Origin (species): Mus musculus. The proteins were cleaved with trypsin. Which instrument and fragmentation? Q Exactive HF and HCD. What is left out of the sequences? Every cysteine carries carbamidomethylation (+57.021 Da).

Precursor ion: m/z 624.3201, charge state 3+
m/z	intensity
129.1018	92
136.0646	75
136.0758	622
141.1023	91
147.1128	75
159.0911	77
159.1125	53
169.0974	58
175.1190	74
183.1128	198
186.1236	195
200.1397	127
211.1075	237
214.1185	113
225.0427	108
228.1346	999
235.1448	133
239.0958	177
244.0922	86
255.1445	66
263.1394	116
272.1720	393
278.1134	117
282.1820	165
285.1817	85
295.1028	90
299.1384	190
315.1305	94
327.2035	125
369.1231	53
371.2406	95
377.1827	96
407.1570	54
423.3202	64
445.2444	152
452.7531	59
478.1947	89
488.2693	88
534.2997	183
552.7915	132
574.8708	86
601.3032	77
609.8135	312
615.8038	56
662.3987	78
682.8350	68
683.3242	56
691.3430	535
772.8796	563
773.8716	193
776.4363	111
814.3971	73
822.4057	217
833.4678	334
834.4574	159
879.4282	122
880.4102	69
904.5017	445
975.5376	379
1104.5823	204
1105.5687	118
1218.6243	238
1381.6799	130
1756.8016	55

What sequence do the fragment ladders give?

Charge 3+ and m/z 624.3201 put the neutral mass of the precursor at 1869.938 Da.

From the C-terminus, the y series, with water plus one proton (19.018) as its origin:
y1 175.1190: +156.1012 = R
y2 272.1720: +97.0530 = P
y3 371.2406: +99.0686 = V
y4 534.2997: +163.0591 = Y
y5 662.3987: +128.0990 = K
y6 776.4363: +114.0376 = N
y7 833.4678: +57.0315 = G
y8 904.5017: +71.0339 = A
y9 975.5376: +71.0359 = A
y10 1104.5823: +129.0447 = E
y11 1218.6243: +114.0420 = N
y12 1381.6799: +163.0556 = Y
Step from the final y ion to the whole peptide (MH+): 489.27 = a gap of unknown composition

The b-ion series, read from the N-terminus, with a start of 1.007 (one proton):
b2 228.1346: +227.1273 = possibly A + R, or L/I + N, or Q + V (order not shown)
b3 327.2035: +99.0689 = V

Between the cleavages of b 327.2035 and y 1381.6799, by the precursor mass: 163.07 = Y

What the steps support is {227.1273}VYYNEAAGNKYVPR; they leave the rest open.

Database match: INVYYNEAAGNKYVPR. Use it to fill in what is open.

227.1273: IN, 227.127 by calculation
The peptide's calculated mass is 1869.937 Da.

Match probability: 99%
What each peak is:
* 175.1190 = y1
* 272.1720 = y2
* 371.2406 = y3
* 186.1236 = y3²⁺
* 534.2997 = y4
* 662.3987 = y5
* 776.4363 = y6
* 833.4678 = y7
* 904.5017 = y8
* 452.7531 = y8²⁺
* 975.5376 = y9
* 488.2693 = y9²⁺
* 1104.5823 = y10
* 552.7915 = y10²⁺
* 1218.6243 = y11
* 609.8135 = y11²⁺
* 1381.6799 = y12
* 691.3430 = y12²⁺
* 772.8796 = y13²⁺
* 822.4057 = y14²⁺
* 879.4282 = y15²⁺
* 228.1346 = b2
* 327.2035 = b3
* 255.1445 = y2-NH3
* 601.3032 = y11-NH3²⁺
* 682.8350 = y12-NH3²⁺
* 211.1075 = b2-NH3
* 200.1397 = a2
* 214.1185 = internal-NV
* 235.1448 = internal-VY-CO
* 244.0922 = internal-NE
* 263.1394 = internal-VY
* 278.1134 = internal-YN
* 315.1305 = internal-NEA
* 377.1827 = internal-NVY
* 407.1570 = internal-YNE
* 478.1947 = internal-YNEA
* 136.0758 = imm(Y)